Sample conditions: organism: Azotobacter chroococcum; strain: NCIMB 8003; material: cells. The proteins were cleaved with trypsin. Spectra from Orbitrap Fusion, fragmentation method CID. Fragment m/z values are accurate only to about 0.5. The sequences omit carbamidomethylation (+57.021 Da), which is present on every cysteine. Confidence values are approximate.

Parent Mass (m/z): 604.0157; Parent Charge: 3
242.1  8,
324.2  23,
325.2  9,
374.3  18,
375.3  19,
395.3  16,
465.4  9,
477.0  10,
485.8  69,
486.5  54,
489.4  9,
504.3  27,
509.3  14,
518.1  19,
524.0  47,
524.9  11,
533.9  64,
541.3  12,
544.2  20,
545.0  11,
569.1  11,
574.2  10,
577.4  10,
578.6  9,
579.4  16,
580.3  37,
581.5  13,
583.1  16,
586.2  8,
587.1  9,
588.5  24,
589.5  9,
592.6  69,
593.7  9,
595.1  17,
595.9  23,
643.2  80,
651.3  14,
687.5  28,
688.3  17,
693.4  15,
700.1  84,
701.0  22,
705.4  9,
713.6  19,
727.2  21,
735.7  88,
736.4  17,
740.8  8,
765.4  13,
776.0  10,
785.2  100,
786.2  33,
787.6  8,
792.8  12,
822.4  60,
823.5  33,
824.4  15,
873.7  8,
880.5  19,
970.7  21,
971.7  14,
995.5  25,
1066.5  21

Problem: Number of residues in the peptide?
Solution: Its length is 18 residues.

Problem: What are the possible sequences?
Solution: QIVANAGGEPSVVVDKVK, confident

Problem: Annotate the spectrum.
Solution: {"y3": 374.3, "y4": 489.4, "y5": 588.5, "y6": 687.5, "y8": 873.7, "y9": 970.7, "y9^2": 485.8, "y13^2": 643.2, "y14^2": 700.1, "y15^2": 735.7, "y16^2": 785.2, "y16^3": 524.0, "b2": 242.1, "b4-NH3": 395.3, "b5-NH3": 509.3, "b6-NH3": 580.3, "b8-H2O": 693.4, "b3-NH3 or y9^3": 324.2, "b6-NH3 13C": 581.5, "y5 13C": 589.5, "y9 13C": 971.7}